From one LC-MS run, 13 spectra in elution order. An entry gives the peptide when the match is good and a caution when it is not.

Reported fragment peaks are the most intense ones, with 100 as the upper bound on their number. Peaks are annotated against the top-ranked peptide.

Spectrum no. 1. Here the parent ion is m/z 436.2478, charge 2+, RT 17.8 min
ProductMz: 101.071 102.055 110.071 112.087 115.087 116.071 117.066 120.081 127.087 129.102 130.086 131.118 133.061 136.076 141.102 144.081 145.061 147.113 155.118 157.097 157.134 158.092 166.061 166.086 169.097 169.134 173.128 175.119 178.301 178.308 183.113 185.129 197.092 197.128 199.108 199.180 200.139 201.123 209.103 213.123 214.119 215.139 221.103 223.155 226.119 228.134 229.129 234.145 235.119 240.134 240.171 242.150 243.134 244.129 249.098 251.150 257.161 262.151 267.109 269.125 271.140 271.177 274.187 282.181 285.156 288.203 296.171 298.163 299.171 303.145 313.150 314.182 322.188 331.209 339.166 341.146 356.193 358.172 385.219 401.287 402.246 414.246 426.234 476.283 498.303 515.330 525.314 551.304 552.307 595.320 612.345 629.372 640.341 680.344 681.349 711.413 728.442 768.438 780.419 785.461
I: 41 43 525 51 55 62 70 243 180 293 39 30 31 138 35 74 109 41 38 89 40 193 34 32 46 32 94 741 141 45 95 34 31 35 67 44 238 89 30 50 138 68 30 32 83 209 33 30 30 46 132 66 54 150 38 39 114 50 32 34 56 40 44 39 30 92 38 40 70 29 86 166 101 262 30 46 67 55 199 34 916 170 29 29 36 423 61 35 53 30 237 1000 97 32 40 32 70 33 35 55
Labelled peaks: none made
Match: no peptide assigned

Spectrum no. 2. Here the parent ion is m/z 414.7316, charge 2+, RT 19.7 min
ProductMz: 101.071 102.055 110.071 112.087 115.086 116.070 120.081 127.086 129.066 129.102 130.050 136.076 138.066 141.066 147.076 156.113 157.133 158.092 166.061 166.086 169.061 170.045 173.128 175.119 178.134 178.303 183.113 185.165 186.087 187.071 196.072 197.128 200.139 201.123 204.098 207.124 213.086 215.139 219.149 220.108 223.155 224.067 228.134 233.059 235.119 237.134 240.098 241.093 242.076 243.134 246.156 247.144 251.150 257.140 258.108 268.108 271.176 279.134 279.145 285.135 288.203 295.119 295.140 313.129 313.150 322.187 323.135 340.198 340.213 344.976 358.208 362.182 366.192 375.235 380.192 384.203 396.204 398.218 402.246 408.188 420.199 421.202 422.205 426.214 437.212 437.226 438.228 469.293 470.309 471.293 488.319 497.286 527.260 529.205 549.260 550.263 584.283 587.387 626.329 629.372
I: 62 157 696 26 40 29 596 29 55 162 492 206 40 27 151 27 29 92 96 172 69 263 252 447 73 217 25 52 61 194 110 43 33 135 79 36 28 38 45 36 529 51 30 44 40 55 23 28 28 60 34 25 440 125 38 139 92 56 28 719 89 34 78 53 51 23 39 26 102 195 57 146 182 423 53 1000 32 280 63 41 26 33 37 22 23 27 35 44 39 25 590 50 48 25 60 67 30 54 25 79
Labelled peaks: none made
Match: unassigned

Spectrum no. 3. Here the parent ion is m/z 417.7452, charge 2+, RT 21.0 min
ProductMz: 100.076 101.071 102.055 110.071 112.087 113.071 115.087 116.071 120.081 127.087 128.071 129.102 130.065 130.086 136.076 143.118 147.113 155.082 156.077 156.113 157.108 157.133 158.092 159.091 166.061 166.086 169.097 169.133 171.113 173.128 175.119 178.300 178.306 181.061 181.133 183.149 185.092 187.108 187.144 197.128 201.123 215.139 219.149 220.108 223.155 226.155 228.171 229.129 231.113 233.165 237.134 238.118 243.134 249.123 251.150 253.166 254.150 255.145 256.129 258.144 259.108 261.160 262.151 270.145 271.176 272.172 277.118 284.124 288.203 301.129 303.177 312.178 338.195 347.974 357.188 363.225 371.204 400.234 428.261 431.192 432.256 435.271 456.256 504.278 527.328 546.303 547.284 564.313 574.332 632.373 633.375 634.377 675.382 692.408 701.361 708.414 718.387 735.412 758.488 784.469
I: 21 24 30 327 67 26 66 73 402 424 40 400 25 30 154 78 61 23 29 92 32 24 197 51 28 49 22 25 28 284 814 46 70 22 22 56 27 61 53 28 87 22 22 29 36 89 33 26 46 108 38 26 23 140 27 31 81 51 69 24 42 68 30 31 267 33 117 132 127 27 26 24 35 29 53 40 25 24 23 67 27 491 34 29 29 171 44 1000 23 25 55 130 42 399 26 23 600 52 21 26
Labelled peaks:
  175.119 y1+
  735.412 y7+
  201.123 b2+
  258.144 b3+
  504.278 b5+
  157.108 y1-H2O+
  158.092 y1-NH3+
  718.387 y7-NH3+
  173.128 a2+
  112.087 immonium R-NH3
  120.081 immonium F
Match: VTGFVVGR 0.30

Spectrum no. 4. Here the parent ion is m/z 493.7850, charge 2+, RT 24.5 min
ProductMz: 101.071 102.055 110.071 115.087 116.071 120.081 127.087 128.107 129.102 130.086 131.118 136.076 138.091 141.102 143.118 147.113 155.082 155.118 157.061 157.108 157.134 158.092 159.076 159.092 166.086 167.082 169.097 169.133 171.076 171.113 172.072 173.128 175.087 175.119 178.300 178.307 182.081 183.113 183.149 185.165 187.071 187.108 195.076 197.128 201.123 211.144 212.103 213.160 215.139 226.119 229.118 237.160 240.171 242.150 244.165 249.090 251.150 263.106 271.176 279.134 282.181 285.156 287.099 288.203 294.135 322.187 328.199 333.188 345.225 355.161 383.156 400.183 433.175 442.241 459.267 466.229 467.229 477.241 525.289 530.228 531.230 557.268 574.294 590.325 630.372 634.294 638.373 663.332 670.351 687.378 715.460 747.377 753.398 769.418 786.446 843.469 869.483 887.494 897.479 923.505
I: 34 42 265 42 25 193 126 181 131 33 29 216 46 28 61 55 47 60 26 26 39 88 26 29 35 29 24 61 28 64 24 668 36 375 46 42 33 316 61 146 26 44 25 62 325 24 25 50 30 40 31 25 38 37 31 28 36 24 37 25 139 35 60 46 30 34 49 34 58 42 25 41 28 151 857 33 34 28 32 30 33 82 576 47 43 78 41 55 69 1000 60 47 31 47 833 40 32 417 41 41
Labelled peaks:
  175.119 y1+
  288.203 y2+
  345.225 y3+
  459.267 y4+
  574.294 y5+
  687.378 y6+
  786.446 y7+
  887.494 y8+
  201.123 b2+
  157.108 y1-H2O+
  158.092 y1-NH3+
  271.176 y2-NH3+
  328.199 y3-NH3+
  442.241 y4-NH3+
  557.268 y5-NH3+
  279.134 y5-NH3++
  670.351 y6-NH3+
  769.418 y7-NH3+
  869.483 y8-H2O+
  183.113 b2-H2O+
  282.181 b3-H2O+
  173.128 a2+
  143.118 int(GL-CO)
  171.113 int(GL)
  172.072 int(NG)
  185.165 int(VL-CO)
  213.160 int(VL)
  229.118 int(LD)
  285.156 int(NGL)
  287.099 int(DNG)
  400.183 int(LDNG)
Match: VTVLDNGLR 0.99

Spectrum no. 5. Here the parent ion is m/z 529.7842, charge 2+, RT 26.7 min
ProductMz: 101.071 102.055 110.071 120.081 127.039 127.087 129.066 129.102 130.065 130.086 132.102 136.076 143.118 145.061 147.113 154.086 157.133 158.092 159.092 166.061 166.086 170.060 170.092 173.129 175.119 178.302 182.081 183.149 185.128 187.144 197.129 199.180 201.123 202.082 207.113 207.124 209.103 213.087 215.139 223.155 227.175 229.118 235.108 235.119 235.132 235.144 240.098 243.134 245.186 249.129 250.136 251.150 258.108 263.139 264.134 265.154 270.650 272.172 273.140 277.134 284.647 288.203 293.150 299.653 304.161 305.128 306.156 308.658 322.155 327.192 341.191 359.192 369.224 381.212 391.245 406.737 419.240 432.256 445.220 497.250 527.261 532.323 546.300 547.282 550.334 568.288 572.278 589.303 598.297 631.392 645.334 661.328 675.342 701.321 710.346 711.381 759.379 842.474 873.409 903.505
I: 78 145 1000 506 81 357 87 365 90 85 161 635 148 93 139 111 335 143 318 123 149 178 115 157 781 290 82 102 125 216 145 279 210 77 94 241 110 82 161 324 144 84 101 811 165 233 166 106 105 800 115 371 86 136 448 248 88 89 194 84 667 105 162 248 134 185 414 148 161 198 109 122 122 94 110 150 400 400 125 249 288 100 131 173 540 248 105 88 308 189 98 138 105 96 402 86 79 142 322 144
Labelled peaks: none made
Match: no confident match

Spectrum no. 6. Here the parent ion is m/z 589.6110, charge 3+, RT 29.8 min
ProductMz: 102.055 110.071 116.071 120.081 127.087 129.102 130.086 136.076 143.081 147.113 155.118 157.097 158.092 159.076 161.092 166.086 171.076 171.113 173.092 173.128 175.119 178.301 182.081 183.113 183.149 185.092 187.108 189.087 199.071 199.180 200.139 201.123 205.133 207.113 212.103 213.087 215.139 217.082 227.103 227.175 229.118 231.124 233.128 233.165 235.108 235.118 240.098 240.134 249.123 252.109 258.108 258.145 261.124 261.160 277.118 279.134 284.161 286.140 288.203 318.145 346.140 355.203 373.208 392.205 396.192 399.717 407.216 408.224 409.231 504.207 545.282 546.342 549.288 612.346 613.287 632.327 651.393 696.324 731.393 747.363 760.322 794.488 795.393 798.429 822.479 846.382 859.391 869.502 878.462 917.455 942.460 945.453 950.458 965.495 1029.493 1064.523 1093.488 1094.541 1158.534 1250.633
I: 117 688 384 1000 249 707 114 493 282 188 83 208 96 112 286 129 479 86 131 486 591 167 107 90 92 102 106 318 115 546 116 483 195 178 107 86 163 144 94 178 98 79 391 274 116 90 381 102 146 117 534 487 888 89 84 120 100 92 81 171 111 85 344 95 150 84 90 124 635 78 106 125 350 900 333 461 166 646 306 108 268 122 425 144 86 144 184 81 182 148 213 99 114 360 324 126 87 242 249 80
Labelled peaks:
  175.119 y1+
  409.231 y3+
  613.287 y5+
  760.322 y6+
  859.391 y7+
  1093.488 y9+
  189.087 b2+
  158.092 y1-NH3+
  392.205 y3-NH3+
  549.288 y5-CH4SO+
  696.324 y6-CH4SO+
  795.393 y7-CH4SO+
  942.460 y8-CH4SO+
  1029.493 y9-CH4SO+
  1158.534 y10-CH4SO+
  171.076 b2-H2O+
  258.108 b3-H2O+
  161.092 a2+
  240.134 int(SLG-H2O)
  258.145 int(SLG)
  286.140 int(GVE)
  102.055 immonium E
  110.071 immonium H
  120.081 immonium F
Match: STSLGVESFVM[+15.9949]GM[+15.9949]PHR 0.98

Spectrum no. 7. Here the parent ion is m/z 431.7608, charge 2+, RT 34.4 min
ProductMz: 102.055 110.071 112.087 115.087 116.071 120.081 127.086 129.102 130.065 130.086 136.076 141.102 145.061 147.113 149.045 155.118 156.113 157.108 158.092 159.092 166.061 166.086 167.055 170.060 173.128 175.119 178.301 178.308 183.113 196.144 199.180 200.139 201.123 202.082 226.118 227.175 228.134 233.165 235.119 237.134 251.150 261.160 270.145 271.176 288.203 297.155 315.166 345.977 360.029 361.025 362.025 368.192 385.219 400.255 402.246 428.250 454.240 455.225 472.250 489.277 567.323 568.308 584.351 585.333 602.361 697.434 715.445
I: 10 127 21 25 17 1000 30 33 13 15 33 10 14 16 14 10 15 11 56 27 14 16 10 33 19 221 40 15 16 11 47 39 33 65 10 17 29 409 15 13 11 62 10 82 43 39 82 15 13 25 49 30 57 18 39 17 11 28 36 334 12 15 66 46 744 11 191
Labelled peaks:
  175.119 y1+
  288.203 y2+
  402.246 y3+
  489.277 y4+
  602.361 y5+
  715.445 y6+
  261.160 b2+
  157.108 y1-H2O+
  158.092 y1-NH3+
  271.176 y2-NH3+
  385.219 y3-NH3+
  472.250 y4-NH3+
  584.351 y5-H2O+
  585.333 y5-NH3+
  697.434 y6-H2O+
  233.165 a2+
  173.128 int(LS-CO)
  183.113 int(LS-H2O)
  199.180 int(LL-CO)
  200.139 int(NL-CO)
  201.123 int(LS)
  202.082 int(SN)
  227.175 int(LL)
  228.134 int(NL)
  297.155 int(LSN-H2O)
  315.166 int(LSN)
  428.250 int(LLSN)
  112.087 immonium R-NH3
  120.081 immonium F
Match: FLLSNLR 0.95

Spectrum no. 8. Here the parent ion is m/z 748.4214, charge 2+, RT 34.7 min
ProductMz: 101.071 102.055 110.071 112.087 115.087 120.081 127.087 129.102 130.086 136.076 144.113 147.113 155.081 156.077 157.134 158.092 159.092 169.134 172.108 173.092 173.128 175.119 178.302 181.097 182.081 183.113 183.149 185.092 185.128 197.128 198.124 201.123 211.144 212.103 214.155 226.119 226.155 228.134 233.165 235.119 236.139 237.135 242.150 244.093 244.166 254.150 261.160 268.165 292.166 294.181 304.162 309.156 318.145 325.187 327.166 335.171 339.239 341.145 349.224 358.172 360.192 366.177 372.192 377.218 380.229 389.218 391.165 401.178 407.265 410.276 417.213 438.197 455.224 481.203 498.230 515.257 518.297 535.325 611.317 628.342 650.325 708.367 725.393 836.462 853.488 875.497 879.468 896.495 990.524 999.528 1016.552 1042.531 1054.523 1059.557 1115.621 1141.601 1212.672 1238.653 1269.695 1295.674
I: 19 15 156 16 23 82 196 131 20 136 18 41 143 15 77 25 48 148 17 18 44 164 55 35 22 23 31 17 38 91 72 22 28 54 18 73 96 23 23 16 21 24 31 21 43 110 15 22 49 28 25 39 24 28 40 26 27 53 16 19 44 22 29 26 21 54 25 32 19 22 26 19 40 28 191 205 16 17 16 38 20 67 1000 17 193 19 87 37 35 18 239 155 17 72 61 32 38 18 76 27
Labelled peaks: none made
Match: no reliable match

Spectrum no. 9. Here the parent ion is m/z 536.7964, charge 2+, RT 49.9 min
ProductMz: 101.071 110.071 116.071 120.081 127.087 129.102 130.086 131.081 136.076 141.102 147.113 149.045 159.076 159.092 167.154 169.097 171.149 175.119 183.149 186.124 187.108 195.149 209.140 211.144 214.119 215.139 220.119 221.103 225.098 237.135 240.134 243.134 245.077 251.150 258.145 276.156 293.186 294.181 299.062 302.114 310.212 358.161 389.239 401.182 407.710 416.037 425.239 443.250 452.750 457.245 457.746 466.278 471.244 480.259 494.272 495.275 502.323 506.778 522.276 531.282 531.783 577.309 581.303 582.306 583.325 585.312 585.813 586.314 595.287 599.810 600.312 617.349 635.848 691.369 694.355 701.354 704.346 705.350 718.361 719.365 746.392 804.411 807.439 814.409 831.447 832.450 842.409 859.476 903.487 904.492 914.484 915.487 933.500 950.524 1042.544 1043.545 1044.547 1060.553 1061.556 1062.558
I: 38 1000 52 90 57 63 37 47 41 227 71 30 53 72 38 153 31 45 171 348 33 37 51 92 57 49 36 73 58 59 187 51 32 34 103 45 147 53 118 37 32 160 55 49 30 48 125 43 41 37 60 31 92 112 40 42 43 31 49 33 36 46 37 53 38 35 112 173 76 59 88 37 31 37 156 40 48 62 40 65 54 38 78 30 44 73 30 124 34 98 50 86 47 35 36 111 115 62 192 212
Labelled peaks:
  147.113 y1+
  276.156 y2+
  389.239 y3+
  502.323 y4+
  617.349 y5+
  746.392 y6+
  859.476 y7+
  214.119 b2+
  129.102 y1-H2O+
  130.086 y1-NH3+
  258.145 y2-H2O+
  186.124 a2+
Match: NVLEDLLEK 0.90

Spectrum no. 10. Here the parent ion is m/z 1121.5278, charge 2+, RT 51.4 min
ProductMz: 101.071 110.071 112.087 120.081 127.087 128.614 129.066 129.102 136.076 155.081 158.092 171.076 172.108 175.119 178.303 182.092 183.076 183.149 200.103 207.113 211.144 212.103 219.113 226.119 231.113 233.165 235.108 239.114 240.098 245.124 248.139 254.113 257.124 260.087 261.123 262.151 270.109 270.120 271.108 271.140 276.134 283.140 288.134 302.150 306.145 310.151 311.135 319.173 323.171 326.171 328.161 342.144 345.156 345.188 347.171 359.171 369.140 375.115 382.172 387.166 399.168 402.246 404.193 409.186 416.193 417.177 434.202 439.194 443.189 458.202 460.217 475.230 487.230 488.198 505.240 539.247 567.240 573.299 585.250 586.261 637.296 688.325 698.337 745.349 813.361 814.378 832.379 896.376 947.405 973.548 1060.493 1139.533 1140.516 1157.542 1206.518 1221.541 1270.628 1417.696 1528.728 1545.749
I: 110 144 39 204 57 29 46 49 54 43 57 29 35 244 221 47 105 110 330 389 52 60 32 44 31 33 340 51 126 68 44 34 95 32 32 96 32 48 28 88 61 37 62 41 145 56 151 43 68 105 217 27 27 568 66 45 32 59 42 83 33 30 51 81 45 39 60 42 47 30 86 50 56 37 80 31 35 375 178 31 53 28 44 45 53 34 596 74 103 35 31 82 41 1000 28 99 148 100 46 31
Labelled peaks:
  175.119 y1+
  262.151 y2+
  409.186 y3+
  637.296 y5+
  896.376 y8+
  1221.541 y11+
  235.108 b2+
  306.145 b3+
  434.202 b4+
  505.240 b5+
  158.092 y1-NH3+
  245.124 y2-NH3+
  345.188 y3-CH4SO+
  460.217 y4-CH4SO+
  573.299 y5-CH4SO+
  688.325 y6-CH4SO+
  745.349 y7-CH4SO+
  832.379 y8-CH4SO+
  947.405 y9-CH4SO+
  1060.493 y10-CH4SO+
  1157.542 y11-CH4SO+
  1270.628 y12-CH4SO+
  1417.696 y13-CH4SO+
  1545.749 y14-CH4SO+
  288.134 b3-H2O+
  416.193 b4-H2O+
  417.177 b4-NH3+
  487.230 b5-H2O+
  207.113 a2+
  260.087 int(DSG)
  271.140 int(AQA)
  326.171 int(PID)
  328.161 int(QAQ)
  347.171 int(FAQ)
  375.115 int(DSGD)
  404.193 int(QQF)
  475.230 int(AQQF)
  585.250 int(PIDSGD)
  101.071 immonium Q
  112.087 immonium R-NH3
  120.081 immonium F
Match: SFAQAQQFIPIDSGDIDM[+15.9949]SR 0.95

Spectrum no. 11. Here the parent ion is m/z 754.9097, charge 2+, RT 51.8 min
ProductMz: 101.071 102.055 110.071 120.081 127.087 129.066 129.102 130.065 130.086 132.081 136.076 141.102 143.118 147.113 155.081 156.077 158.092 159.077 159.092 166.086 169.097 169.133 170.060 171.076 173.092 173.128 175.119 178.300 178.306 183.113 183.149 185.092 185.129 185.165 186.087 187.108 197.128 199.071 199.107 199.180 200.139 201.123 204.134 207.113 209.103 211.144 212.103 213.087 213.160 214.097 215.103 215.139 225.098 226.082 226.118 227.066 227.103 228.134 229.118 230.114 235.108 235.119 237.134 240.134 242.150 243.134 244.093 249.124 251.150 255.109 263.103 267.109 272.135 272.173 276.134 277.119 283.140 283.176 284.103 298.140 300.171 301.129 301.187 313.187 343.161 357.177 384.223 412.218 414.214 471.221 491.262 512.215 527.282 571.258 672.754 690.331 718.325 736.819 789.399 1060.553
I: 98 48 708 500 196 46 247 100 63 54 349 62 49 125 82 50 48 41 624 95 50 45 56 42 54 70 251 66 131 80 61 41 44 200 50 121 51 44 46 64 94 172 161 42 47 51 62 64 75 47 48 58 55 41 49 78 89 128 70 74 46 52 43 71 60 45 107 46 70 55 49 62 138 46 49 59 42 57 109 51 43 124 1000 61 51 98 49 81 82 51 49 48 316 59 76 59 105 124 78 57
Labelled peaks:
  147.113 y1+
  204.134 y2+
  301.187 y3+
  527.282 y5+
  213.160 b2+
  129.102 y1-H2O+
  130.086 y1-NH3+
  187.108 y2-NH3+
  283.176 y3-H2O+
  412.218 y4-H2O+
  185.165 a2+
  343.161 int(NLD)
  357.177 int(LDQ)
  414.214 int(LWN)
  471.221 int(NLDQ)
  101.071 immonium Q
  102.055 immonium E
  159.092 immonium W
Match: VLWNLDQIPEPGK 0.75

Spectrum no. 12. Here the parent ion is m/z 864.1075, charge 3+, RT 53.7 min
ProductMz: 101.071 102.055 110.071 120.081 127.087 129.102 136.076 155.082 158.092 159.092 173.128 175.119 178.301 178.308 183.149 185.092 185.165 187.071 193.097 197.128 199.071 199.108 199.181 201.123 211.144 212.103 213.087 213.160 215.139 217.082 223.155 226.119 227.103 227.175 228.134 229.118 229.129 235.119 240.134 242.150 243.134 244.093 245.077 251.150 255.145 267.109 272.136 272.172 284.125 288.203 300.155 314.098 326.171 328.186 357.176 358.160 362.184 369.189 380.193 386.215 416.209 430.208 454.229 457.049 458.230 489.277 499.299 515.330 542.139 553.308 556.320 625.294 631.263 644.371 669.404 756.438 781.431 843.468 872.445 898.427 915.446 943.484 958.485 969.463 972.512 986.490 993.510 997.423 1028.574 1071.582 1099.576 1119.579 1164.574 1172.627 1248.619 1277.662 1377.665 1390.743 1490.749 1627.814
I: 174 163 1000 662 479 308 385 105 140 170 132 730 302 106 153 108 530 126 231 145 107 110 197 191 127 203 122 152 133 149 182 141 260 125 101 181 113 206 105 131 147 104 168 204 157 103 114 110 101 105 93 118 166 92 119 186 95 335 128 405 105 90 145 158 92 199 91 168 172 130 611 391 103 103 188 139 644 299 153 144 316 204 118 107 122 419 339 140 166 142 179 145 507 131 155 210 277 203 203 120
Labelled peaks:
  175.119 y1+
  515.330 y4+
  644.371 y5+
  781.431 y6+
  993.510 y8+
  1164.574 y10+
  1277.662 y11+
  1390.743 y12+
  213.160 b2+
  328.186 b3+
  158.092 y1-NH3+
  185.165 a2+
  300.155 int(GEI)
  358.160 int(EID)
  101.071 immonium Q
  102.055 immonium E
  110.071 immonium H
Match: LVDSEGEIDEILIGNPDHEVLQR 0.90

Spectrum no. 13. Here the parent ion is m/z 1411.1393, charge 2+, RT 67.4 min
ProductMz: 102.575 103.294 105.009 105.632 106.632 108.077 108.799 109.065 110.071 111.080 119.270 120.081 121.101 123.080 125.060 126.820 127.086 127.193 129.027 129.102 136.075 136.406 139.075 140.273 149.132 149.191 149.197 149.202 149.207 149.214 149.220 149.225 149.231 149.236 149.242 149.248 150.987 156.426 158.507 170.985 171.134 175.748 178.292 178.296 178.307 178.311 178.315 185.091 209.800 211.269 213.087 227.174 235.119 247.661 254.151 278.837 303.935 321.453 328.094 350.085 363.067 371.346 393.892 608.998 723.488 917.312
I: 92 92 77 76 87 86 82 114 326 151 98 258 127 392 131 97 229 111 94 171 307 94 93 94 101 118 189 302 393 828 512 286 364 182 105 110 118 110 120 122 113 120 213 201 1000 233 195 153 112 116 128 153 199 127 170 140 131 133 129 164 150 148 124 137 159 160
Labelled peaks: none made
Match: no peptide assigned

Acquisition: The material is from Scylla paramamosain. Label-free proteomics of mud crab gills to study responses to low (5 ppt) and high (33 ppt) salinity compared with 25 ppt control, after 6 hours and 10 days of exposure. Three individuals per group were sampled. Proteins were subjected to digestion with trypsin. Setup: Orbitrap Fusion Lumos, HCD.